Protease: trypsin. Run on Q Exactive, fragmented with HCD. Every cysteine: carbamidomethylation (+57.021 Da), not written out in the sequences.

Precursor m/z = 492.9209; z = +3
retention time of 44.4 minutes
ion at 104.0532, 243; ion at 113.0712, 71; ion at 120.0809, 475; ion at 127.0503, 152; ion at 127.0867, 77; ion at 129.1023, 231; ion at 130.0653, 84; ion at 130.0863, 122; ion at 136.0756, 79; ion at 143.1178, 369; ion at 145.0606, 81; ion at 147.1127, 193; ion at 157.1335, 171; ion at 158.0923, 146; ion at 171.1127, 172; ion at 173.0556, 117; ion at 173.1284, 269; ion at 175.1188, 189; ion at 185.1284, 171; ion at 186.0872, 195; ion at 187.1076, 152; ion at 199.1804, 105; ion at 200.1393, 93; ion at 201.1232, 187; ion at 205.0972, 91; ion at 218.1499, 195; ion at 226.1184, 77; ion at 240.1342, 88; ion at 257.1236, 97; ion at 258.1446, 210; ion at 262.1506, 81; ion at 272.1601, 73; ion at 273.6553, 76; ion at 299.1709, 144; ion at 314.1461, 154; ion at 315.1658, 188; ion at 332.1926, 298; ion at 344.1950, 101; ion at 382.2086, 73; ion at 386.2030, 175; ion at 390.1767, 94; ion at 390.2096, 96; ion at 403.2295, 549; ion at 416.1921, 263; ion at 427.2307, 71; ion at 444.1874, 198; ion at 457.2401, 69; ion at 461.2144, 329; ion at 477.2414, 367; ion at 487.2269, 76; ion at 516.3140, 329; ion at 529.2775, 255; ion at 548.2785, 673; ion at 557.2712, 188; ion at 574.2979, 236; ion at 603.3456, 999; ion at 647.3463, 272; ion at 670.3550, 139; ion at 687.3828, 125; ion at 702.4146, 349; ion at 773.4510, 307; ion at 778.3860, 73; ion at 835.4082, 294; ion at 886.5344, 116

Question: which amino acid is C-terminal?
Arginine, written R.

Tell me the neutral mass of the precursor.
The calculation (m/z − 1.00728) × 3 returns 1475.741 Da.

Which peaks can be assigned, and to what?
| m/z | ion |
|---|---|
| 175.1188 | y1 +R |
| 262.1506 | y2 +S |
| 390.2096 | y3 +Q |
| 477.2414 | y4 +S |
| 548.2785 | y5 +A |
| 647.3463 | y6 +V |
| 778.3860 | y7 +M |
| 835.4082 | y8 +G |
| 173.0556 | b2 +GD |
| 158.0923 | y1-NH3 |
| 145.0606 | a2 |
| 240.1342 | SGL-H2O internal |
| 258.1446 | SGL internal |
| 386.2030 | VASQ internal |
| 104.0532 | Imm-M |

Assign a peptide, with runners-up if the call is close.
#1 GDVSGLIGMVASQSR	0.99

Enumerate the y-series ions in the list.
y1, y2, y3, y4, y5, y6, y7 and y8.

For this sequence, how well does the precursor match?
Taking 492.9207 as the calculated m/z, the error equals +0.4 ppm.

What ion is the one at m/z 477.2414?
m/z 477.2414 is identified as y4, representing the last 4 residues (SQSR), charge 1+.

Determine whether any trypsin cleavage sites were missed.
No missed cleavages.